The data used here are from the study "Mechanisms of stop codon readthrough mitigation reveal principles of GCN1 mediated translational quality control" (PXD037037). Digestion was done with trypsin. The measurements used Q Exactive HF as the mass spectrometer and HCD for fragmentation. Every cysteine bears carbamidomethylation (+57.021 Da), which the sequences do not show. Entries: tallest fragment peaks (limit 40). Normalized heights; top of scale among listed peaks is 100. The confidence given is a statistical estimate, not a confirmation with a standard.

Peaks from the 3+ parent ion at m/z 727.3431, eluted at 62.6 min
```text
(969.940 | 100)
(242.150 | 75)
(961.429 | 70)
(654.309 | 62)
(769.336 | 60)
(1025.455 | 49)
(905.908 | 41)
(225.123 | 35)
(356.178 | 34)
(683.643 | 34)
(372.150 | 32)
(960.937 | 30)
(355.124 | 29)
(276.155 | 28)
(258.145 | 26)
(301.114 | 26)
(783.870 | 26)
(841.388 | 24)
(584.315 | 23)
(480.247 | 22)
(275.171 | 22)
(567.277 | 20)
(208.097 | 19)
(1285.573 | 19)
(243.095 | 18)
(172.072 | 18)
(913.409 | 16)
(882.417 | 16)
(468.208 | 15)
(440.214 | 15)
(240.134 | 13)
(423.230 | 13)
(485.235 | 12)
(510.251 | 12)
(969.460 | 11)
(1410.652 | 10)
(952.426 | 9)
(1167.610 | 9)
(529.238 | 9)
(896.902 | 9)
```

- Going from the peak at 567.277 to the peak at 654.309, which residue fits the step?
  The gap comes to 87.032. The residue that fits is serine (S), residue mass 87.032.

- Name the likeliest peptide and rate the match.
  1) LQQEDRPSAEGSIDSSGFEK	0.99

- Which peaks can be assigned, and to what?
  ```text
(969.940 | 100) y18++
(242.150 | 75) b2+
(961.429 | 70) y18-NH3++
(654.309 | 62) y6+
(769.336 | 60) y7+
(1025.455 | 49) y19-NH3++
(905.908 | 41) y17++
(225.123 | 35) b2-NH3+
(356.178 | 34) ?
(683.643 | 34) ?
(372.150 | 32) ?
(960.937 | 30) y18-H2O++
(355.124 | 29) ?
(276.155 | 28) y2+
(258.145 | 26) y2-H2O+
(301.114 | 26) ?
(783.870 | 26) y15++
(841.388 | 24) y16++
(584.315 | 23) ?
(480.247 | 22) y4+
(275.171 | 22) ?
(567.277 | 20) y5+
(208.097 | 19) ?
(1285.573 | 19) ?
(243.095 | 18) ?
(172.072 | 18) ?
(913.409 | 16) ?
(882.417 | 16) y8+
(468.208 | 15) ?
(440.214 | 15) ?
(240.134 | 13) ?
(423.230 | 13) y3+
(485.235 | 12) y9++
(510.251 | 12) ?
(969.460 | 11) y9+
(1410.652 | 10) y14+
(952.426 | 9) y9-NH3+
(1167.610 | 9) ?
(529.238 | 9) internal QEDR
(896.902 | 9) y17-H2O++
```

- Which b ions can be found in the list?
  b2.

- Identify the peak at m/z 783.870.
  The ion observed at m/z 783.870 is y15++. It represents the last 15 residues (RPSAEGSIDSSGFEK), charge 2+.

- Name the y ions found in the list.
  y2, y3, y4, y5, y6, y7, y8, y9, y14, y15, y16, y17 and y18.